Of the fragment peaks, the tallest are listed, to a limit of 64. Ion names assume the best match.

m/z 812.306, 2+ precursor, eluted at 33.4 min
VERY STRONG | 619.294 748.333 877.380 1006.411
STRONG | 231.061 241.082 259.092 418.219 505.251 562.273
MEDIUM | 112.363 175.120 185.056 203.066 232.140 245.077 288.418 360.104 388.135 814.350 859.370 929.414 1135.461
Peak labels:
  175.120 y_1 +R
  232.140 y_2 +G
  418.219 y_3 +W
  505.251 y_4 +S
  562.273 y_5 +G
  619.294 y_6 +G
  748.333 y_7 +E
  877.380 y_8 +E
  1135.461 y_10 +EE
  231.061 b_2 +DD
  360.104 b_3 +E
  859.370 y_8-H2O
  203.066 a_2
  241.082 int EE-H2O
  245.077 int DE
  259.092 int EE
  388.135 int EEE
Proposed peptide: DDEEEEEEGGSWGR
Confidence: very high
Modifications: none; Chemical formula: C64H90N18O32; Matched intensity: 83%; Protein's organism: Homo sapiens; Measured neutral mass: 1622.597 Da

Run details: Species of origin: Homo sapiens. Precursor fragmentation: HCD.